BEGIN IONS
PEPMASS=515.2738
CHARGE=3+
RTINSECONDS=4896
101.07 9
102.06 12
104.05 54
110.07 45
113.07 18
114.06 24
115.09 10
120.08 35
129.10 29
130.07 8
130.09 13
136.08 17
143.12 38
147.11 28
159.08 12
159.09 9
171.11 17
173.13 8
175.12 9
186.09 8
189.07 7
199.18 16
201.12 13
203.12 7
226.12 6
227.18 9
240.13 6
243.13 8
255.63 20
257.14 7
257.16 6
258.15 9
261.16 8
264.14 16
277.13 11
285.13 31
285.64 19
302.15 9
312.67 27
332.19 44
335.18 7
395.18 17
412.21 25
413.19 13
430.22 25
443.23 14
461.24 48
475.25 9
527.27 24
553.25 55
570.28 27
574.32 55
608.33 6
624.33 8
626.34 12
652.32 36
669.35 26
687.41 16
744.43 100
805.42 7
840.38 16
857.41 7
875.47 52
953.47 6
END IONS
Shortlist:
1. HFQR(cit)VMGLIEGQK 90%
2. HFQ(deam)RVMGLIEGQK 5%
Localization is not certain.
Mods: citrullination on R4 | Chemical formula: C68H110N20O19S | Calculated monoisotopic mass: 1542.7977 Da | Backbone bonds with an ion: 10 of 12 | Protein match: Aldehyde dehydrogenase, dimeric NADP-preferring (ALDH3A1, P30838) | Stretches of unproven order: H1-F2, G11-Q12
Fragment ions, assuming the first:
744.43 y7
553.25 b4-NH3
574.32 y5
104.05 imm M
875.47 y8
461.24 y4
110.07 imm H
332.19 y3
143.12 internal-GL-CO
652.32 b5-NH3
120.08 imm F
285.13 b2
129.10 y1-H2O
147.11 y1
570.28 b4
669.35 b5
285.64 b4++
395.18 b3-H2O
171.11 internal-GL
840.38 b7-NH3
199.18 internal-LI-CO
687.41 y6
443.23 y4-H2O
130.09 y1-NH3
413.19 b3
102.06 imm E
277.13 b4-NH3++
101.07 imm Q
258.15 y2-NH3
302.15 internal-MGL
227.18 internal-LI
243.13 internal-IE
186.09 internal-GQ
189.07 internal-MG
257.14 a2
857.41 b7
335.18 b5++
953.47 b8-NH3
257.16 y2-H2O

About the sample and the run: Taxonomy: Homo sapiens. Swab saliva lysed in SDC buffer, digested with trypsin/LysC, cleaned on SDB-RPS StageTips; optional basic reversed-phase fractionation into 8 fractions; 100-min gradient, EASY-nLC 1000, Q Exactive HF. The sample: material: saliva; clinical group: healthy; fraction: 1. Peptides were produced with trypsin as the protease. The peptide ions were fragmented by HCD.